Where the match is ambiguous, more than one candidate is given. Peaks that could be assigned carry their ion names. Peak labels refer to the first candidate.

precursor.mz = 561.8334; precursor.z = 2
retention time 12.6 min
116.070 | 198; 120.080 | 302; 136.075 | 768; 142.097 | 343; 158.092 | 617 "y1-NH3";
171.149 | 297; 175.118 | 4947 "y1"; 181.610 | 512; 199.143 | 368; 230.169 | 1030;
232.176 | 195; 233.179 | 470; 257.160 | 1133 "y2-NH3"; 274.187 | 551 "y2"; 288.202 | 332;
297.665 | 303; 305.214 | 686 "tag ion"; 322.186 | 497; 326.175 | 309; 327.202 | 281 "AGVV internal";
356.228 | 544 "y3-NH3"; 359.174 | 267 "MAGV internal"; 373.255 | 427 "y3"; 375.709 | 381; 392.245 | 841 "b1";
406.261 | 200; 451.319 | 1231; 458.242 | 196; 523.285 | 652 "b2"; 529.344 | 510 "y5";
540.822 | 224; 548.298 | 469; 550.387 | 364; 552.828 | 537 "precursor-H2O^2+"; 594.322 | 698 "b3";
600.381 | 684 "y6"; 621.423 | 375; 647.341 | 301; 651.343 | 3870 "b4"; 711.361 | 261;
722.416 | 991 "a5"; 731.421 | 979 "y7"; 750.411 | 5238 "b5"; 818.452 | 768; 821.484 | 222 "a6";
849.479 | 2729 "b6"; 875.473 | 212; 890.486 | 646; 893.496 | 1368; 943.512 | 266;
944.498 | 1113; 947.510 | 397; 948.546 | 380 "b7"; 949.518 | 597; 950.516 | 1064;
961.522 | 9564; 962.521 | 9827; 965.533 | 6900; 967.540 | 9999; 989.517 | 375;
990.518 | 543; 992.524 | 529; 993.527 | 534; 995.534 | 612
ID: [TMTpro]-SMAGVVVR
Certainty: 99%
Modifications: a TMTpro tag on the N-terminus
Chemical formula: C42[13C]7H88N12[15N]2O13S
Monoisotopic mass: 1121.6552 Da
Error: -2.6 ppm
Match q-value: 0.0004
Observed mass: 1121.652 Da
Termini: one end was not made by the enzyme

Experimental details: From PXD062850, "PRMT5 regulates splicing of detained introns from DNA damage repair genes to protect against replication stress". Sample origin: Homo sapiens. Sample conditions: material: Merkel cell carcinoma cells. Proteolysis was carried out with trypsin. Instrument: Orbitrap Eclipse (fragmentation by HCD).